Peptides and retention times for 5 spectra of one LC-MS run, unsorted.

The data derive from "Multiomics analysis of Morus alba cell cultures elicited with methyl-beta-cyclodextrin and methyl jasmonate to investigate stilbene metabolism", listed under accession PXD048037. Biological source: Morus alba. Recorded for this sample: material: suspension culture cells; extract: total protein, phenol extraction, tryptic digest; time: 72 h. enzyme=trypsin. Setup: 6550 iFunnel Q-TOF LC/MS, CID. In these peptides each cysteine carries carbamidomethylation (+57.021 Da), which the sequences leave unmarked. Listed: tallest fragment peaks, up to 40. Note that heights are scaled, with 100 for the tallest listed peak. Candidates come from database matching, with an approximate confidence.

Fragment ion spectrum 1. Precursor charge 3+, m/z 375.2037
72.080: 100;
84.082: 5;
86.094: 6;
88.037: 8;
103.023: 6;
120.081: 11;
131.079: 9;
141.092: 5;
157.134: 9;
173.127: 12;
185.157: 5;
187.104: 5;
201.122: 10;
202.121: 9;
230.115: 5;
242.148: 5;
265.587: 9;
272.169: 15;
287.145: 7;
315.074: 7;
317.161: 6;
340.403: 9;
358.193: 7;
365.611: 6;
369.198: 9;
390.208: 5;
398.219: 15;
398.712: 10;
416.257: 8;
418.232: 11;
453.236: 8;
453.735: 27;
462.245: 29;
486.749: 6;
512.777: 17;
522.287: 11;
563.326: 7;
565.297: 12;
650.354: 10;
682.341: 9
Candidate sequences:
- VTQLSWHPR (confidence 98%)
Marked peaks: Imm-V at 72.08, y7++ at 462.25, y7-NH3++ at 453.74, y8++ at 512.78, y6++ at 398.22, y2+ at 272.17, a2+ at 173.13, b2+ at 201.12, y5+ at 682.34, parent-H2O+++ at 369.20, y7-H2O++ at 453.24, Imm-L/I at 86.09, internal TQ at 230.12, internal QL at 242.15
RT (min): 34.6

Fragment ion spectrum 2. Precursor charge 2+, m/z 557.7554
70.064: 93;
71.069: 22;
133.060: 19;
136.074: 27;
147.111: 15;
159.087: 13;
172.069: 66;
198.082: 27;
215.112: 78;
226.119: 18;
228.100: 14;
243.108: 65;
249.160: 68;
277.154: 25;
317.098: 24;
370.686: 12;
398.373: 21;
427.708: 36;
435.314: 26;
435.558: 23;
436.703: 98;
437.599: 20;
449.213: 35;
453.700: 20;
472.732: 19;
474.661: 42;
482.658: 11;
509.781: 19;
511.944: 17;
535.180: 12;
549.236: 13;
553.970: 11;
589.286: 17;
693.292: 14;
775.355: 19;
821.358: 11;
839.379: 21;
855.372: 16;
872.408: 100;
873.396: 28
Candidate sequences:
- GGGAPEGNWRN (confidence 99%)
Marked peaks: y7+ at 872.41, y7++ at 436.70, Imm-P at 70.06, a4+ at 215.11, b3+ at 172.07, b4+ at 243.11, y6+ at 775.36, y1+ at 133.06, internal GAP at 226.12, y4+ at 589.29, y7-NH3+ at 855.37, parent-NH3++ at 549.24
RT (min): 17.8

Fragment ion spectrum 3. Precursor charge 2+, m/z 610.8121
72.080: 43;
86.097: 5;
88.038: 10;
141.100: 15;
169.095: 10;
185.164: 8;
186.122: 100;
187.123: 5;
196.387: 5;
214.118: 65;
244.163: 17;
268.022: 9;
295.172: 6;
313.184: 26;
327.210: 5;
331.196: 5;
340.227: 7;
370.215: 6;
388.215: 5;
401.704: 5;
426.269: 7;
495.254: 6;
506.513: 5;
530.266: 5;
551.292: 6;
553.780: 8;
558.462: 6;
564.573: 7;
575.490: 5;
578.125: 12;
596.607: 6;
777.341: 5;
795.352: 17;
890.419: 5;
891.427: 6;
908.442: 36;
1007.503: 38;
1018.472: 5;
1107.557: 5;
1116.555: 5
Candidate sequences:
- NVVLDEYGSPK (confidence 99%)
Marked peaks: a2+ at 186.12, b2+ at 214.12, Imm-V at 72.08, y9+ at 1007.50, y8+ at 908.44, b3+ at 313.18, y7+ at 795.35, y2+ at 244.16, Imm-D at 88.04, y10++ at 553.78, b4+ at 426.27, b3-H2O+ at 295.17, y4-H2O+ at 370.22, y8-NH3+ at 891.43, y9-H2O++ at 495.25, y5+ at 551.29, Imm-L/I at 86.10, y3+ at 331.20, y4+ at 388.22, b8+ at 890.42, y7-H2O+ at 777.34
RT (min): 38.0

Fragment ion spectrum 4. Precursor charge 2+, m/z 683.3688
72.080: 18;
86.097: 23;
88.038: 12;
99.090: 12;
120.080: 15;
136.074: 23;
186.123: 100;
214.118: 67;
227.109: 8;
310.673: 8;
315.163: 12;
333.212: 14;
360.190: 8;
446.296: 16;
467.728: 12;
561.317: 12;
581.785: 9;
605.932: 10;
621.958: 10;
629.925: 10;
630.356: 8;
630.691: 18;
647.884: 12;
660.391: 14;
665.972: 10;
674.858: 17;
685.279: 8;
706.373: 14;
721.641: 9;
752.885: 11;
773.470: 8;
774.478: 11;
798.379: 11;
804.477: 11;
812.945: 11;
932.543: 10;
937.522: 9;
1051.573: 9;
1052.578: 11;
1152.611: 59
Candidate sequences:
- NVTDYIVDIVSK (confidence 99%)
Marked peaks: a2+ at 186.12, b2+ at 214.12, y10+ at 1152.61, Imm-Y at 136.07, Imm-L/I at 86.10, Imm-V at 72.08, parent-NH3++ at 674.86, y4+ at 446.30, y6+ at 660.39, y3+ at 333.21, Imm-D at 88.04, y5+ at 561.32, b3+ at 315.16, y9+ M+1 at 1052.58, y9+ at 1051.57, y7+ at 773.47
RT (min): 79.2

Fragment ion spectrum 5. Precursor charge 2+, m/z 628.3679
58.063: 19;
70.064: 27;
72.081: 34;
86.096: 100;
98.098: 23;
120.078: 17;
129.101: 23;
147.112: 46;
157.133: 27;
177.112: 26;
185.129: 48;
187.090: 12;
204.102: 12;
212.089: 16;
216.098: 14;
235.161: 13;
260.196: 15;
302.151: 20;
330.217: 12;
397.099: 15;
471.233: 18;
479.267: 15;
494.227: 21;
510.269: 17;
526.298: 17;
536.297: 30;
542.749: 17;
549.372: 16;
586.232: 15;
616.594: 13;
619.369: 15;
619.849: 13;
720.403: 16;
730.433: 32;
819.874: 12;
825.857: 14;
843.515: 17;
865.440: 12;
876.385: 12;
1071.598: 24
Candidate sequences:
- LANNLEDLILK (confidence 99%)
Marked peaks: Imm-L/I at 86.10, b2+ at 185.13, y1+ at 147.11, y6+ at 730.43, y9++ at 536.30, a2+ at 157.13, y9+ at 1071.60, y1-H2O+ at 129.10, y7+ at 843.52, b5+ at 526.30, parent-H2O++ at 619.37, y2+ at 260.20, parent-NH3++ at 619.85, b8-H2O+ at 865.44
RT (min): 74.3